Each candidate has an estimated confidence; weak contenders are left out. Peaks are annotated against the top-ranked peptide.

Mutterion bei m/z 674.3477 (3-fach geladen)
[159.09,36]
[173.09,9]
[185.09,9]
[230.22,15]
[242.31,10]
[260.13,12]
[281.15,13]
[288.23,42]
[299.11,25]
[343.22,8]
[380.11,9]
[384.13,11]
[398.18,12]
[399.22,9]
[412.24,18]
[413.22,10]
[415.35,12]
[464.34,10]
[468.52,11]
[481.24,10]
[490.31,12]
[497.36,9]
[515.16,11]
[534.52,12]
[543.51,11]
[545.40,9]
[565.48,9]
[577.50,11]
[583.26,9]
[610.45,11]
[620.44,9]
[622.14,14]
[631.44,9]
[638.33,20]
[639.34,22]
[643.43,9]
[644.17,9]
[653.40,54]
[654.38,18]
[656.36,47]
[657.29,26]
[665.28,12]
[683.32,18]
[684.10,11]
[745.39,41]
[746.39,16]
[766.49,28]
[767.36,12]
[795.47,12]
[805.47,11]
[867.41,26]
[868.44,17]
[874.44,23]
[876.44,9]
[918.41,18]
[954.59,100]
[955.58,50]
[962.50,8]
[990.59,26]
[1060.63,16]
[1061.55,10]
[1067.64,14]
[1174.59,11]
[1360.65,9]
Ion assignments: y2 +IR at 288.23; y4 +SD at 490.31; y5 +Y at 653.40; y6 +L at 766.49; y8 +ST at 954.59; y12^2 at 683.32; b2 +TQ at 230.22; b4 +GQ at 415.35; b7 +AGI at 656.36; b7-H2O at 638.33; b7-NH3 at 639.34; y9^2 or b11^2 at 534.52; b17^2 or y7 at 867.41; y9 or b11 at 1067.64; y5+i at 654.38; b7+i at 657.29; y6+i at 767.36; y8+i at 955.58
Best match: TQGQAGIPSNISTLYSDIR, 0.99
Theoretical neutral mass: 2020.0225 Da
Explained intensity: 47%
Backbone bonds with an ion: 8 of 18
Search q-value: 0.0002
Protein match: Peptidase C39-like domain-containing protein (Ccel_2796, B8I7M2)
Location: 260-278
Order taken from the database: T1-Q2, G3-Q4, A5-I7, P8-I11, S12-T13, S16-D17, I18-R19

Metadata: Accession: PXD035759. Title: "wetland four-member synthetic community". Conditions of this sample: organism: Ruminiclostridium cellulolyticum + Desulfovibrio vulgaris + Methanospirillum hungatei + Methanosaeta concilii; strain: H10 + Hildenborough + JF-1 + GP6; material: cells (quad-culture cell pellet); medium: modified VM medium with 10 g/L cellulose. Proteolytic enzyme: trypsin. Spectra were acquired by HCD fragmentation; the instrument was LTQ Orbitrap Elite. The fragment scans are low resolution (about ±0.5 m/z).